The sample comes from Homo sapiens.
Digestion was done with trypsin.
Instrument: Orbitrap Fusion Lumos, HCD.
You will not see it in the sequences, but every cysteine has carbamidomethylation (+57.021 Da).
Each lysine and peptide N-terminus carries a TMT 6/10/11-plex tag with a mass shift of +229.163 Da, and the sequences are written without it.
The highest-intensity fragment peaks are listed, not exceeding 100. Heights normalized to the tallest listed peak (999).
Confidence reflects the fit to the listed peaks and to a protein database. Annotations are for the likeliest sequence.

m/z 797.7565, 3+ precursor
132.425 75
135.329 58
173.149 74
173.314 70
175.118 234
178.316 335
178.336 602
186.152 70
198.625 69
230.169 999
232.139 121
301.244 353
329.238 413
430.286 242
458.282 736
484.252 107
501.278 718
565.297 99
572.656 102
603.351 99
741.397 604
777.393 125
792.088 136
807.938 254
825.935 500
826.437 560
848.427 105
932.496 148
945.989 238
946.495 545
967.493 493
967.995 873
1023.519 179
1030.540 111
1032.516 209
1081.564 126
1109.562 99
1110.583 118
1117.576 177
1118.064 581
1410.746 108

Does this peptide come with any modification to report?
Nope.

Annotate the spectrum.
175.118 -> y1+; 232.139 -> y2+; 501.278 -> y5+; 777.393 -> y7+; 848.427 -> y8+; 603.351 -> y9++; 825.935 -> y14++; 967.493 -> y17++; 329.238 -> b1+; 458.282 -> b2+; 741.397 -> b5+; 807.938 -> b12++; 945.989 -> b14++; 484.252 -> y5-NH3+; 301.244 -> a1+; 430.286 -> a2+; 792.088 -> prec-NH3+++; 230.169 -> intact tag; 826.437 -> y14++ isotope; 967.995 -> y17++ isotope

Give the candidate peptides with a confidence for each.
VEPADASGTEKAFEPATGR
Probability: 0.99
Other contenders: nothing close

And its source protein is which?
4-trimethylaminobutyraldehyde dehydrogenase (ALDH9A1, P49189), residues 20 to 38.

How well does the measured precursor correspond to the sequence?
Using the theoretical m/z of 797.7567, one obtains an error of -0.3 ppm.

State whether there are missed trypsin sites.
Total missed: 1 (after K11).

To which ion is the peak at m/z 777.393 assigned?
Ion: y7+. m/z: 777.393. Corresponds to the last 7 residues (FEPATGR), charge 1+.